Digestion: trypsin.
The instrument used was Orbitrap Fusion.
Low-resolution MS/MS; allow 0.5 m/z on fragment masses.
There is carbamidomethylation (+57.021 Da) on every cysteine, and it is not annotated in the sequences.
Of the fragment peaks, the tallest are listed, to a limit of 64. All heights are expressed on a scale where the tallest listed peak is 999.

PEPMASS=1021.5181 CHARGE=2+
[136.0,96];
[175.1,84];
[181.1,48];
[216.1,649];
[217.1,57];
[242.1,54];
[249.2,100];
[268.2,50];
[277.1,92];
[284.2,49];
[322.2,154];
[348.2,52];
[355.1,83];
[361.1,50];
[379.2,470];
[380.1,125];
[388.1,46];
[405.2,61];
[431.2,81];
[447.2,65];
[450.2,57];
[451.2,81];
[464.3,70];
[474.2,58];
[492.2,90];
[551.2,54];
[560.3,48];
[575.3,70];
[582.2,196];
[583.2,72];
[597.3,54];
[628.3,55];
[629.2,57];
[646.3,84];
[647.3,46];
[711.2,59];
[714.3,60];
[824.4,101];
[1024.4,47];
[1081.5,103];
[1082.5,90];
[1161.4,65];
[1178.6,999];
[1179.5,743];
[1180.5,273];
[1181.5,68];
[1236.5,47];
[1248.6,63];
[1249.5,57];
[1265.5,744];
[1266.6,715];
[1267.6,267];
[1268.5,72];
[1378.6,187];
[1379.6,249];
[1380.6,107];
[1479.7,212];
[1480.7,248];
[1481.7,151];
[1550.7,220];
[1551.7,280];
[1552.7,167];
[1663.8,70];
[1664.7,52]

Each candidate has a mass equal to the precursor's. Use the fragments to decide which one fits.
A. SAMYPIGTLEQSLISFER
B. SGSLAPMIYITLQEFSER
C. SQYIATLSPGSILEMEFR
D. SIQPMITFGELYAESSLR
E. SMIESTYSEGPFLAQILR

Selected: C, SQYIATLSPGSILEMEFR.

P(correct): 0.99
Annotated peaks: Imm-Y at 136.0, y1 at 175.1, b2 at 216.1, y2 at 322.2, b3-H2O at 361.1, b3 at 379.2, b3 isotope at 380.1, y3 at 451.2, a4 at 464.3, b4-H2O at 474.2, b4 at 492.2, y4 at 582.2, y4 isotope at 583.2, b6-H2O at 646.3, y5 at 711.2, y6 at 824.4, y8 at 1024.4, y9 at 1081.5, y9 isotope at 1082.5, y10-NH3 at 1161.4, y10 at 1178.6, y10 isotope at 1179.5, y11-NH3 at 1248.6, y11-NH3 isotope at 1249.5, y11 at 1265.5, y11 isotope at 1266.6, y12 at 1378.6, y13 at 1479.7, y14 at 1550.7, y15 at 1663.8, y15 isotope at 1664.7